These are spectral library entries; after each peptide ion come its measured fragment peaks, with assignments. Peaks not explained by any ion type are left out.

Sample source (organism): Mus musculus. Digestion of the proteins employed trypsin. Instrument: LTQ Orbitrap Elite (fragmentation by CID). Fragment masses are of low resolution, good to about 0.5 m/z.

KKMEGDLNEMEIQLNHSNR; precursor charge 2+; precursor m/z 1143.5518
513.42 14 y4+
627.27 22 y5+
689.28 42 b6+
740.39 29 y6+
868.45 73 y7+
869.57 13 y7+ iso1
916.64 14 b8+
949.97 16 y16++
981.58 54 y8+
982.76 14 y8+ iso1
1015.62 67 y17++
1045.51 23 b9+
1079.99 58 y18++
1110.60 44 y9+
1176.57 19 b10+
1241.56 49 y10+
1242.72 20 y10+ iso1
1305.54 32 b11+
1370.63 31 y11+
1418.74 45 b12+
1419.71 20 b12+ iso1
1484.77 39 y12+
1546.95 25 b13+
1580.81 23 y13-NH3+
1597.84 100 y13+
1599.00 34 y13+ iso1
1659.90 20 b14+
1661.02 15 b14+ iso1
1769.91 39 y15+
1771.02 24 y15+ iso1
1773.96 16 b15+
1899.08 15 y16+
Probability: 0.99

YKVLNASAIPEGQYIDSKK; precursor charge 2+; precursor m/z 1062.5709
689.46 5 b6+
776.49 5 b7+
830.55 4 b8-NH3+
847.51 11 b8+
848.47 5 b8+ iso1
938.61 10 y8+
942.57 6 b9-H2O+
943.58 10 b9-NH3+
944.56 5 b9-NH3+ iso1
960.61 58 b9+
961.64 26 b9+ iso1
1146.71 8 y10-H2O+
1164.70 100 y10+
1165.70 60 y10+ iso1
1186.80 4 b11+
1277.80 18 y11+
1278.79 11 y11+ iso1
1348.82 10 y12+
1349.82 6 y12+ iso1
1435.85 16 y13+
1436.86 8 y13+ iso1
1620.98 6 y15+
1621.97 6 y15+ iso1
1648.02 4 b15+
1763.13 6 b16+
1764.10 6 b16+ iso1
Probability: 0.99